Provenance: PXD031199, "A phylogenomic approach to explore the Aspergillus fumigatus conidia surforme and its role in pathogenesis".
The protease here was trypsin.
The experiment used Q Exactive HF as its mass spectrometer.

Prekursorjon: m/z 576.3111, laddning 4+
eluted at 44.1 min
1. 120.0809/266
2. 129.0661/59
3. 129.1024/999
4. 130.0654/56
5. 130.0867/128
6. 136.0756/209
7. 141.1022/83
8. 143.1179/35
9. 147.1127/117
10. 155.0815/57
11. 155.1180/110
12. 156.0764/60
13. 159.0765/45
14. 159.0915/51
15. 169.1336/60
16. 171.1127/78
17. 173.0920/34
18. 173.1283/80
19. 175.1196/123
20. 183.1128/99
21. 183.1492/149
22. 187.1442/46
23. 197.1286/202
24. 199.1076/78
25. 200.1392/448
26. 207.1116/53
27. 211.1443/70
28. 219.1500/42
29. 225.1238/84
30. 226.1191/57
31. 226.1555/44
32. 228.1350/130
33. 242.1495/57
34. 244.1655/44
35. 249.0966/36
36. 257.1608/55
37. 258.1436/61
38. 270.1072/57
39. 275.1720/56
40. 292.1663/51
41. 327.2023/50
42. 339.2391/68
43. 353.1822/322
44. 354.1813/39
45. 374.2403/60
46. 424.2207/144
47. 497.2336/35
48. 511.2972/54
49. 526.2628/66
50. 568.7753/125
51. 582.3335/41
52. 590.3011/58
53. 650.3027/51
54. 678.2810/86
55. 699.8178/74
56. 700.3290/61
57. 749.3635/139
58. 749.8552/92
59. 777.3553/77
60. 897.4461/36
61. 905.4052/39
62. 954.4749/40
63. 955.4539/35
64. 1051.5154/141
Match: (-17.03)-QLQAYKPTPIKPGDAEAHVQK
Est. probability: 0.99
Modified residues: cyclisation to pyroglutamate on the N-terminus | Molecular formula: C104H164N28O31 | Precursor error: +1.5 ppm | Explained intensity: 48% | Backbone bonds with an ion: 12 of 20 | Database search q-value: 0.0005 | Order taken from the database: Q1-L2, Y5-I10, D14-E16
Peak identities: 147.1127 = y1, 275.1720 = y2, 374.2403 = y3, 511.2972 = y4, 582.3335 = y5, 897.4461 = y8, 954.4749 = y9, 1051.5154 = y10, 526.2628 = y10²⁺, 590.3011 = y11²⁺, 225.1238 = b2, 353.1822 = b3, 424.2207 = b4, 129.1024 = y1-H2O, 130.0867 = y1-NH3, 257.1608 = y2-H2O, 258.1436 = y2-NH3, 207.1116 = b2-H2O, 197.1286 = a2, 270.1072 = int PGD, 327.2023 = int KPT, 339.2391 = int PIK, 136.0756 = imm. Y